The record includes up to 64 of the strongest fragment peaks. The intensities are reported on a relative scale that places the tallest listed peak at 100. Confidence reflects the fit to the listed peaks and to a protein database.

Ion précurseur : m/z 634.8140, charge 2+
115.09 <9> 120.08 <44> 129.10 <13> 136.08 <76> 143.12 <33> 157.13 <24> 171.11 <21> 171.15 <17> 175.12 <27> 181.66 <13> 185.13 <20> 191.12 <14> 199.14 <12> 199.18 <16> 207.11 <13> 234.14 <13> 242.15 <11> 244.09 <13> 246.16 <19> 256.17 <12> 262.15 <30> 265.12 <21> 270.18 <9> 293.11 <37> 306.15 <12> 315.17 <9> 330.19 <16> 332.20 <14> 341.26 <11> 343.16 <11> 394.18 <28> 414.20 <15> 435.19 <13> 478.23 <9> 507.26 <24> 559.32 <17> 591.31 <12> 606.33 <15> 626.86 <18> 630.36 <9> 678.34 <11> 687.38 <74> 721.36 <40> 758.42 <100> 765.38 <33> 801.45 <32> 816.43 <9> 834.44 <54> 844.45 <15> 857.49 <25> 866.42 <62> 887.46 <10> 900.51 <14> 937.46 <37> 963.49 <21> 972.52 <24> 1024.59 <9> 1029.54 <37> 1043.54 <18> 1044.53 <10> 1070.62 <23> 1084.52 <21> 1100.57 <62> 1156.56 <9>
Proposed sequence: AAYEIDVIC[Carbamidomethyl]SK - 99%
Mods: carbamidomethylation on C9; Elemental formula: C55H89N13O19S; Calculated mass: 1267.6118 Da; Precursor error: +1.3 ppm; Bond coverage: 7 of 10; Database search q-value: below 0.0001; Order taken from the database: A1-Y3, S10-K11
Ion assignments:
a2	115.09
y1-H2O	129.10
Y immonium	136.08
y2	234.14
b3	306.15
y3	394.18
b4	435.19
y4	507.26
y5	606.33
y6	721.36
y7-H2O	816.43
y7	834.44
y8	963.49
Apparently also in the isolation window: LAFATSSLTDSR (2+, m/z 634.83): y1 175.12, b2 185.13, y2 262.15, b3 332.20, y4 478.23, b6 591.31, y6 678.34, y7 765.38, y8 866.42, y9 937.46, y10 1084.52

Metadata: Source organism: Mycobacterium tuberculosis H37Rv. The digestion used trypsin. Instrument used: Orbitrap Eclipse.